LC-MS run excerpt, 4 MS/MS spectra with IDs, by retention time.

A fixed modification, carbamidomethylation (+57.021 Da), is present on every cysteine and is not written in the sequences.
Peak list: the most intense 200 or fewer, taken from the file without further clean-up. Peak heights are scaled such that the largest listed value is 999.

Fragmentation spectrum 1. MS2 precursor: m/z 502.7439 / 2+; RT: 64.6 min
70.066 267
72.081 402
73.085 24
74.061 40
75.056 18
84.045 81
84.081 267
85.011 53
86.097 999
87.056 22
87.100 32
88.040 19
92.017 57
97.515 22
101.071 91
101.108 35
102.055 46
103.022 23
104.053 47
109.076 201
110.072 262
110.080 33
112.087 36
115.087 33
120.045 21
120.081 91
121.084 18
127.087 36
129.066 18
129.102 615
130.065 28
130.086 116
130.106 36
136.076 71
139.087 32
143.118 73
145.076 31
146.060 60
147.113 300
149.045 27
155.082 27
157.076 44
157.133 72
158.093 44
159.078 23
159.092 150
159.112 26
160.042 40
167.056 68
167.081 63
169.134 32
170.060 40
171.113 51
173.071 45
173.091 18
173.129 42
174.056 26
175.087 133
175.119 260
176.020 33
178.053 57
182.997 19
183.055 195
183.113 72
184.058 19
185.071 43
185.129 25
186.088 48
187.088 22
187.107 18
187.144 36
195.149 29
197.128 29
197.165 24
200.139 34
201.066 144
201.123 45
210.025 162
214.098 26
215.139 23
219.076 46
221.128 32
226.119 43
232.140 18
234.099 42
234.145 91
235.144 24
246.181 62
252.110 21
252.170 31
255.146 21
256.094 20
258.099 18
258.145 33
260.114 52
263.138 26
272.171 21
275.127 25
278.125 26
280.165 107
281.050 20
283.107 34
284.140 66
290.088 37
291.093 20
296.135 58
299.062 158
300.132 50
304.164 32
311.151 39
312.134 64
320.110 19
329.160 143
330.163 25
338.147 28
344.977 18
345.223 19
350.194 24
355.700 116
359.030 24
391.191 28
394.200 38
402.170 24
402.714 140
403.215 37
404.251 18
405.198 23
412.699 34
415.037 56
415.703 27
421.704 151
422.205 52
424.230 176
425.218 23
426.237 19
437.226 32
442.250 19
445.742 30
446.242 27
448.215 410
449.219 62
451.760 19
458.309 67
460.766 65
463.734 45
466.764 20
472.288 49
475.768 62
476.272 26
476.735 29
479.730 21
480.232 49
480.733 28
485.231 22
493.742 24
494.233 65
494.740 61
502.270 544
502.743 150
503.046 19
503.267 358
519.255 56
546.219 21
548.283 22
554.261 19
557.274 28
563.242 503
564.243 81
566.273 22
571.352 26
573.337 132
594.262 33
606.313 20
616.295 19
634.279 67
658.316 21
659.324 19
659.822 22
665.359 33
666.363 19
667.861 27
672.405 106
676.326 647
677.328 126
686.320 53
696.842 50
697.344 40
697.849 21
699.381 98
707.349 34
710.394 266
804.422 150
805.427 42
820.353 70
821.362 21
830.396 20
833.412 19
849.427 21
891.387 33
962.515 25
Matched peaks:
84.045  imm E-H2O
86.097  imm L/I
87.100  imm L/I 13C
88.040  imm D
102.055  imm E
112.087  imm R-NH3
157.133  a2
158.093  y1-NH3
159.092  imm W
175.119  y1
185.129  b2
304.164  y2
402.170  y7-NH3 2+
448.215  y4
449.219  y4 13C
493.742  parent-H2O 2+
494.233  parent-NH3 2+
494.740  parent-NH3 2+ 13C
502.743  parent 2+
519.255  y5
557.274  b5
634.279  y6
820.353  y7
821.362  y7 13C
891.387  y8
Candidate peptides:
- IAWDASGER [99%]
Apparently also in the isolation window: GTHHDIIGR (2+, m/z 503.26): b2 159.078, y2 232.140, b3 296.135, y3 345.223, y4 458.309, y5 573.337, y6 710.394

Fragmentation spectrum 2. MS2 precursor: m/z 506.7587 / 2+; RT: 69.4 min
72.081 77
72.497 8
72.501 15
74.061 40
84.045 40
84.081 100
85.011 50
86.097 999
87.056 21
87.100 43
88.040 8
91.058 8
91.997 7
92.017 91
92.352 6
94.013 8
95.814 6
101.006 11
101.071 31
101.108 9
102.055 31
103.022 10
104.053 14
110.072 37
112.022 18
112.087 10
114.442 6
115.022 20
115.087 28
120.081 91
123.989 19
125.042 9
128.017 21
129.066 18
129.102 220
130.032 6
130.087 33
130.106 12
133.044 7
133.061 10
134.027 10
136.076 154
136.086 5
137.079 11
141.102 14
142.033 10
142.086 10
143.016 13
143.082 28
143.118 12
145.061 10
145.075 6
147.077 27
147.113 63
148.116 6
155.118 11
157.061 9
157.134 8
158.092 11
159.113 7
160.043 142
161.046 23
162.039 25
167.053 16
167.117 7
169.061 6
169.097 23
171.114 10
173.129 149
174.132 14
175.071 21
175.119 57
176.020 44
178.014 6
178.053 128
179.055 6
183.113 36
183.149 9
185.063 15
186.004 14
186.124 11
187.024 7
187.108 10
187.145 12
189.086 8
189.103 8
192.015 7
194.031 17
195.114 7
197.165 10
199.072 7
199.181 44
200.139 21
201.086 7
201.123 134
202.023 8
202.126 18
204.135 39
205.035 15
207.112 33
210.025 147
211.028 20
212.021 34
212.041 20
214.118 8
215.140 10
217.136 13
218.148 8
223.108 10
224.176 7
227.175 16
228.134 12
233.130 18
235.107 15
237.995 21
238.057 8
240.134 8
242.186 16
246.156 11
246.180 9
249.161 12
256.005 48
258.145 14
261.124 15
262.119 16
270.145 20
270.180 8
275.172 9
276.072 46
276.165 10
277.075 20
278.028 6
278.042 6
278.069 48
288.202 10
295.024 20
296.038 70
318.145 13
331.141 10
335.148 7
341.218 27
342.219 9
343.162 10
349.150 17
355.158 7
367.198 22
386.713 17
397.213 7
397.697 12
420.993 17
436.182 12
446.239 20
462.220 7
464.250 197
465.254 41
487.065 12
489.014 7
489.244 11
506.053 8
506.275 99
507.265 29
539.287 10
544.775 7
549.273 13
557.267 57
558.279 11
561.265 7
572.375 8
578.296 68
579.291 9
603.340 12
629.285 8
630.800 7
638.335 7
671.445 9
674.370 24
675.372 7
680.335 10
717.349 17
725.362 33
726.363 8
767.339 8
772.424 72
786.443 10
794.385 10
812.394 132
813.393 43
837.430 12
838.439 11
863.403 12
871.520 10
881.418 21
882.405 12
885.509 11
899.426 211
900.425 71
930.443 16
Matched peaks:
84.081  imm K-NH3
86.097  imm L/I
87.056  imm N
87.100  imm L/I 13C
101.108  imm K
120.081  imm F
129.102  y1-H2O
130.087  y1-NH3
130.106  y1-H2O 13C
136.076  imm Y
137.079  imm Y 13C
147.077  internal SS-CO
147.113  y1
148.116  y1 13C
157.061  internal SS-H2O
173.129  a2
174.132  a2 13C
175.071  internal SS
183.113  b2-H2O
186.124  y2-H2O
187.108  y2-NH3
201.123  b2
202.126  b2 13C
204.135  y2
207.112  internal SF-CO
233.130  internal PY-CO
235.107  internal SF
261.124  internal PY
262.119  internal FN
270.145  b3-H2O
318.145  internal PYG
331.141  internal SFN-H2O
349.150  internal SFN
367.198  y3
397.697  y7-H2O 2+
436.182  internal SSFN
446.239  y4-H2O
464.250  y4
465.254  y4 13C
549.273  b5
561.265  y5-NH3
578.296  y5
725.362  y6
726.363  y6 13C
794.385  y7-H2O
812.394  y7
813.393  y7 13C
881.418  y8-H2O
882.405  y8-NH3
899.426  y8
900.425  y8 13C
Candidate peptides:
- ISSFNPYGK [99%]

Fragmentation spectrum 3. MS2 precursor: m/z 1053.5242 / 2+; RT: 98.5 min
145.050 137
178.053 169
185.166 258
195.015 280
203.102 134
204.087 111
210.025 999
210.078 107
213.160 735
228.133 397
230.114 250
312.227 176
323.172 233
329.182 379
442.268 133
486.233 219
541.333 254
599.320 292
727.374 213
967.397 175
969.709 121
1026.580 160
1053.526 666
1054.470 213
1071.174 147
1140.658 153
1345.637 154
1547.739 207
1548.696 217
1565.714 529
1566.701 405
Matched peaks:
185.166  a2
213.160  b2
312.227  b3
323.172  internal PPQ
329.182  internal VQT
442.268  internal IVQT
486.233  internal PPQY
541.333  b5
599.320  internal PPQYI
727.374  internal PPQYIQ
967.397  y10
1026.580  b9
1053.526  parent 2+
1548.696  y15-NH3
1565.714  y15
Candidate peptides:
- VIVQTPPQYIQSSGSDQTTG [90%]

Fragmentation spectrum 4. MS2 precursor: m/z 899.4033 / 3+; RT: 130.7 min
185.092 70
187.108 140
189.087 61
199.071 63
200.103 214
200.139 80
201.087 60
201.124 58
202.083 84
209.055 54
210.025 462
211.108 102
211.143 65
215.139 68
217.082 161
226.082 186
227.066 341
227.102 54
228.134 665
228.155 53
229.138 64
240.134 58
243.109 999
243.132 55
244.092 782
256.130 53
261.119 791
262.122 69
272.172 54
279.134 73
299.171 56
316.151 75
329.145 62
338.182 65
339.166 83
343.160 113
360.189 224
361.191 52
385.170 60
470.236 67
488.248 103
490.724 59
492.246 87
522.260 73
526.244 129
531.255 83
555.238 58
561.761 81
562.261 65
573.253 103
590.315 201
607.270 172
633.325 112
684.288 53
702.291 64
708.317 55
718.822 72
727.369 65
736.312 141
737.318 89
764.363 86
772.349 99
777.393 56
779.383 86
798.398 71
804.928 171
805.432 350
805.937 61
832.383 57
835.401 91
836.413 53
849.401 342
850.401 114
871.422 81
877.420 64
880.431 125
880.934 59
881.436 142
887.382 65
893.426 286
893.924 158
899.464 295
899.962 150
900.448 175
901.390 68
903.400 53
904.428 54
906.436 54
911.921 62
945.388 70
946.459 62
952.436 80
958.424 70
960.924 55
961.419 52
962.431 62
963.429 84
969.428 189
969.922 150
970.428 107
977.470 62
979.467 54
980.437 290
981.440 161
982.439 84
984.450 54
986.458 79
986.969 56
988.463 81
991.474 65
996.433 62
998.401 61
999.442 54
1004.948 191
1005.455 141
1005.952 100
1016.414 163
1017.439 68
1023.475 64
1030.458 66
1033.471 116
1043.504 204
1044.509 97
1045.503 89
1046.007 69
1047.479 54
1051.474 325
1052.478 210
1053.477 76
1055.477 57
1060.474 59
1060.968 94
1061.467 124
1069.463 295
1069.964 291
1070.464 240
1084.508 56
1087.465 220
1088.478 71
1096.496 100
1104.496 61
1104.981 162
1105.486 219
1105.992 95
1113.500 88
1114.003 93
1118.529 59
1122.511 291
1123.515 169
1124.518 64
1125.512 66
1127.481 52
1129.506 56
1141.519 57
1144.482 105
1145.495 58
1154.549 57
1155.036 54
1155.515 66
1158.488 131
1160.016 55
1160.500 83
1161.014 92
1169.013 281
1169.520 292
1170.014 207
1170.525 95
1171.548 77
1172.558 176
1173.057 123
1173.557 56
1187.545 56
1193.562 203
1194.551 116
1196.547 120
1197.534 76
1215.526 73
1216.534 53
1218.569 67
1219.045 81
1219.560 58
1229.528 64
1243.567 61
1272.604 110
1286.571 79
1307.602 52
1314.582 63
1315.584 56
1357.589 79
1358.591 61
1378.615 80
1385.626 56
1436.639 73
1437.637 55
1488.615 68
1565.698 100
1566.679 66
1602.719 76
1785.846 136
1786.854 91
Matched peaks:
189.087  a2
199.071  b2-H2O
217.082  b2
243.109  y2-H2O
244.092  y2-NH3
261.119  y2
262.122  y2 13C
299.171  internal AQV
329.145  internal EAQ
343.160  y3-NH3
360.189  y3
361.191  y3 13C
470.236  y4-H2O
488.248  y4
490.724  b8 2+
492.246  b4
526.244  b9 2+
561.761  b10 2+
562.261  b10 2+ 13C
607.270  b5
708.317  a6
718.822  b13 2+
736.312  b6
737.318  b6 13C
832.383  b7-NH3
849.401  b7
850.401  b7 13C
903.400  b16-NH3 2+
911.921  b16 2+
960.924  b17-NH3 2+
961.419  b17-NH3 2+ 13C
962.431  b8-H2O
963.429  b8-NH3
969.428  b17 2+
969.922  b17 2+ 13C
970.428  b17 2+ 13C2
980.437  b8
981.440  b8 13C
982.439  b8 13C2
996.433  b18-NH3 2+
1004.948  b18 2+
1005.455  b18 2+ 13C
1005.952  b18 2+ 13C2
1023.475  a9
1033.471  b9-H2O
1051.474  b9
1052.478  b9 13C
1053.477  b9 13C2
1060.474  b19-H2O 2+
1060.968  b19-NH3 2+
1061.467  b19-NH3 2+ 13C
1069.463  b19 2+
1069.964  b19 2+ 13C
1070.464  b19 2+ 13C2
1104.496  b10-H2O
1104.981  b20 2+
1105.486  b20 2+ 13C
1105.992  b20 2+ 13C2
1113.500  y10-H2O
1122.511  b10
1123.515  b10 13C
1124.518  b10 13C2
1160.016  b21-H2O 2+
1160.500  b21-NH3 2+
1169.013  b21 2+
1169.520  b21 2+ 13C
1170.014  b21 2+ 13C2
1170.525  b21 2+ 13C3
1193.562  b11
1307.602  b12
1436.639  b13
1437.637  b13 13C
1565.698  b14
Candidate peptides:
- SEKFDELMAAANEEKEDAEAQVQN [99%]

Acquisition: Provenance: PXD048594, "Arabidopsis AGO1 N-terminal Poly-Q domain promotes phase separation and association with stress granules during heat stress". The sample analysed here came from Arabidopsis thaliana. Sample conditions: material: seedlings, GFP immunoprecipitate. The proteins had been digested by trypsin. MS/MS acquired on Q Exactive Plus.